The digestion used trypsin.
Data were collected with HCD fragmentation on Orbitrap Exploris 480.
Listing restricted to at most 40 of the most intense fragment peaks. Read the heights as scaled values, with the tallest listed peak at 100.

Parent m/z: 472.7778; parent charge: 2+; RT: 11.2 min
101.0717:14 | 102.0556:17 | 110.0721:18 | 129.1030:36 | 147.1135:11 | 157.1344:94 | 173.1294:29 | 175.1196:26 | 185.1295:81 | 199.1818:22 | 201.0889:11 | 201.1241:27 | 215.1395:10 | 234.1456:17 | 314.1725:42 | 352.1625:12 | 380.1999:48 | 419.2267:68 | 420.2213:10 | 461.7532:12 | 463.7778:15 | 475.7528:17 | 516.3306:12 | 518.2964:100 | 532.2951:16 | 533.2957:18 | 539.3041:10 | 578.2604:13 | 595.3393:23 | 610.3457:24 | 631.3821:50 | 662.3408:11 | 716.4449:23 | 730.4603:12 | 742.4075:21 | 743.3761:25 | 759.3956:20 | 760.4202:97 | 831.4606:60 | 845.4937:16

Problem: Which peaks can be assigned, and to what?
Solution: 147.1135 y1+, 234.1456 y2+, 419.2267 y4+, 518.2964 y5+, 631.3821 y6+, 760.4202 y7+, 831.4606 y8+, 185.1295 b2+, 314.1725 b3+, 129.1030 y1-H2O+, 742.4075 y7-H2O+, 157.1344 a2+, 201.0889 AE internal, 101.0717 imm. Q, 102.0556 imm. E

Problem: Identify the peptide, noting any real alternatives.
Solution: LAEIVGQSK
Confidence: high, 99%
Another precursor seems to contribute: HVDPEQVAQHVR, 3+, precursor 472.25. Ions: 175.1196 y1+, 352.1625 b3+, 539.3041 y4+, 578.2604 b5+, 610.3457 y5+